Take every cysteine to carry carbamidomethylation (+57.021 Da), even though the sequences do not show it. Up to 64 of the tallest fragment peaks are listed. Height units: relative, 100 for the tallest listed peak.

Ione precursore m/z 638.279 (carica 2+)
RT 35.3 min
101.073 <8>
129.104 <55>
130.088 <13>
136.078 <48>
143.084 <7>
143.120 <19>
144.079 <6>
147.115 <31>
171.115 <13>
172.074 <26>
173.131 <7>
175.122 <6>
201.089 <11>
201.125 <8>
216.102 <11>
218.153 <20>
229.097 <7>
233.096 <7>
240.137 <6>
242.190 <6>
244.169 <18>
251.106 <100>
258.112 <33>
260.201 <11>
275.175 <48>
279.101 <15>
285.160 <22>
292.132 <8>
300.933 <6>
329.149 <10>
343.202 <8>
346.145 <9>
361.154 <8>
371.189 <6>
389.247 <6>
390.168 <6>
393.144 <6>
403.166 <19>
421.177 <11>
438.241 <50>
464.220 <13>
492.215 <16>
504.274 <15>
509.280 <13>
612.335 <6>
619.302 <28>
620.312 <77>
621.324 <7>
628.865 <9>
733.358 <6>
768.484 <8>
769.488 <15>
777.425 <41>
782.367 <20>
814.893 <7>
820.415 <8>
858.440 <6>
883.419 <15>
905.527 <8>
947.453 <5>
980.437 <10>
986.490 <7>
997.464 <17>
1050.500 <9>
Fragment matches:
129.104 y1-H2O
130.088 y1-NH3
136.078 imm Y
147.115 y1
242.190 y2-H2O
251.106 a2
260.201 y2
279.101 b2
389.247 y3
393.144 b3
504.274 y4
619.302 y5
782.367 y6
883.419 y7
980.437 y8-NH3
997.464 y8
Possible sequences:
#1 DYNTYN[Deamidated]DEIK (prob. 0.99)
Modified residues: deamidation on N6 | Molecular formula: C55H78N12O23 | Monoisotopic mass: 1274.5303 Da | Matched intensity: 37% | Cleavages seen: 8 of 9 | Source protein: Cell division protein (gpsB, A0A1D2KLB5) | Protein positions: 40-49 | Species: Brochothrix thermosphacta | Residues whose order the peaks leave open: D1-Y2

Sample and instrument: Sample conditions: material: bacterial cells; medium: meat simulation medium; time: exponential growth phase. Cleavage enzyme: trypsin. The peptide ions were fragmented by HCD; the mass spectrometer was Q Exactive HF-X.